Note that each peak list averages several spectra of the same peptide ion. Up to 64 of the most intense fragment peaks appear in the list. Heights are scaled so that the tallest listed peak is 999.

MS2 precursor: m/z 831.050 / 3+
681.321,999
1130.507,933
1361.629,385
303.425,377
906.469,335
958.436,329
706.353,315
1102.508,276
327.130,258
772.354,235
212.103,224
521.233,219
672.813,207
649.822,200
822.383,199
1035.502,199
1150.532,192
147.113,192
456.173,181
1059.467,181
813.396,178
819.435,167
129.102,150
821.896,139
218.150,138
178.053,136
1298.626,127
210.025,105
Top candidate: GDLRQSN(+0.98)GETAPNDESINNM(+15.99)LAK
Probability correct: 0.99
PTMs: deamidation on N7 and oxidation on M20
Elemental formula: C99H163N31O42S
Monoisotopic mass: 2490.1293 Da
Explained intensity: 81%
Residues whose order the peaks leave open: G1-N7, G8-E9, P12-N13, N18-L21
Explained peaks: 147.113: y1, 218.150: y2, 706.353: y6, 819.435: y7, 906.469: y8, 1035.502: y9, 1150.532: y10, 1361.629: y12, 681.321: y12++, 772.354: b7, 958.436: b9, 1059.467: b10, 1130.507: b11, 129.102: y1-H2O, 672.813: y12-NH3++, 521.233: b10-H2O++, 1102.508: a11, 212.103: PN internal, 327.130: PND internal, 456.173: PNDE internal

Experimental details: The sample is from Escherichia coli. The data were collected using HCD fragmentation.